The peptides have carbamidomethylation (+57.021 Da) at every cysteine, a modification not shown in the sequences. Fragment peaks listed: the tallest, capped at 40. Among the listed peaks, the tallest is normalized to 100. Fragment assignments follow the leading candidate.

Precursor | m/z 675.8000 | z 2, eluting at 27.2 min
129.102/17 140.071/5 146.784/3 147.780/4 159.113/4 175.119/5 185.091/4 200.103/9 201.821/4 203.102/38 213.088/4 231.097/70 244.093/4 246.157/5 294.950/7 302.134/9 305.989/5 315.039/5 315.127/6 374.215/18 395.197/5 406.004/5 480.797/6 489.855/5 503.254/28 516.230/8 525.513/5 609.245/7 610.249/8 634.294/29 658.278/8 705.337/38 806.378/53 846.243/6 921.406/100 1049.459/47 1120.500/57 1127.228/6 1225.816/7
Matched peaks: {"175.12": "y1+", "246.16": "y2+", "374.22": "y3+", "503.25": "y4+", "634.29": "y5+", "705.34": "y6+", "806.38": "y7+", "921.41": "y8+", "1049.46": "y9+", "1120.50": "y10+", "231.10": "b2+", "302.13": "b3+", "516.23": "y9-H2O++", "213.09": "b2-H2O+", "203.10": "a2+", "200.10": "int AQ", "244.09": "int QD", "315.13": "int AQD"}
First choice: TEAQDTAMEQAR - almost certain, 99%
Chemical formula: C52H87N17O23S; Theoretical neutral mass: 1349.5881 Da; Error: -2.0 ppm; Explained intensity: 81%; Bond coverage: 10 of 11; Residues the ladder does not order: T1-E2

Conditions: Taxon: Homo sapiens. Spectra were acquired by HCD fragmentation.